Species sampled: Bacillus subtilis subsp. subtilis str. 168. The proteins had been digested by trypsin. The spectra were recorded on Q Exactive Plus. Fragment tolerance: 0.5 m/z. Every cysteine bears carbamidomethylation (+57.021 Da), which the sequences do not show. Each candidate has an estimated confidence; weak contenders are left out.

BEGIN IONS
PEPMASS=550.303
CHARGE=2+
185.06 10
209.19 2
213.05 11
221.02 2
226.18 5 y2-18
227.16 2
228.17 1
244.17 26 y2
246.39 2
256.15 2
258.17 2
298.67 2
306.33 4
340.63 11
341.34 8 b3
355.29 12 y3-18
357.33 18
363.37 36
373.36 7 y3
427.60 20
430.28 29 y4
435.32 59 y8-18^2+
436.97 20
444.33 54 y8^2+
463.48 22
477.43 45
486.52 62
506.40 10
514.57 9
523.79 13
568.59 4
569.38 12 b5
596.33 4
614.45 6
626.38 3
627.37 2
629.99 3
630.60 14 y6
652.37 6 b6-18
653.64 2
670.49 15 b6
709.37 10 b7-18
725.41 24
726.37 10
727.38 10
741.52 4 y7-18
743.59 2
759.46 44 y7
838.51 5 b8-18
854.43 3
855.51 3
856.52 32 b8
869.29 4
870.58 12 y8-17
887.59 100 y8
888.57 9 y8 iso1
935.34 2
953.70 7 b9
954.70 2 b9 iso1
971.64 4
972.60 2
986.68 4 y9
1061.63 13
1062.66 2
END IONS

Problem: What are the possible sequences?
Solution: IVQEVTGEPK - almost certain

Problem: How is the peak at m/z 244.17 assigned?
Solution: Peak m/z 244.17 -> y2: the last 2 residues (PK), charge 1+.

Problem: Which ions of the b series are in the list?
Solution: b3, b5, b6, b8 and b9.

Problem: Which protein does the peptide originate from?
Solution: GTP pyrophosphokinase (relA, O54408), residues 566 to 575.